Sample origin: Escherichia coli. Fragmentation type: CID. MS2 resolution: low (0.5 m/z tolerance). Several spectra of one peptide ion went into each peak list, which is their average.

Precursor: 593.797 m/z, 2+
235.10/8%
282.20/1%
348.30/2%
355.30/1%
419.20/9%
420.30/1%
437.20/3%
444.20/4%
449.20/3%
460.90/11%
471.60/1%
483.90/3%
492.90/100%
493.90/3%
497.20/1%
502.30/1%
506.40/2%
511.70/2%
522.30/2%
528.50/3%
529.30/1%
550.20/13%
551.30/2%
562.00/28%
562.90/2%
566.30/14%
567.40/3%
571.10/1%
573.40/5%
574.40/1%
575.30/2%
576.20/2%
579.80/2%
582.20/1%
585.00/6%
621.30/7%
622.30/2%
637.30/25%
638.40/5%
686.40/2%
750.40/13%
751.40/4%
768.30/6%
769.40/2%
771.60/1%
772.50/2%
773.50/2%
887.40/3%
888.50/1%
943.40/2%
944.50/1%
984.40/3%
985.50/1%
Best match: MAPHIAFPM(ox)R (confident, 99%)
Modifications: oxidation on M9; Chemical formula: C53H83N15O12S2; Protein match: Aerobic glycerol-3-phosphate dehydrogenase (glpD, P13035); Species: Escherichia coli; Order not fixed by the main ion series: P8-R10
Interpreted peaks: 419.20 y3 or b4-H2O; 437.20 b4; 444.20 y7++; 492.90 y8++; 522.30 a5; 528.50 y9++; 550.20 b5; 551.30 b5 13C; 566.30 y4; 567.40 y4 13C; 585.00 precursor-H2O++; 621.30 b6; 622.30 b6 13C; 637.30 y5; 638.40 y5 13C; 750.40 y6; 751.40 y6 13C; 768.30 b7; 769.40 b7 13C; 887.40 y7; 888.50 y7 13C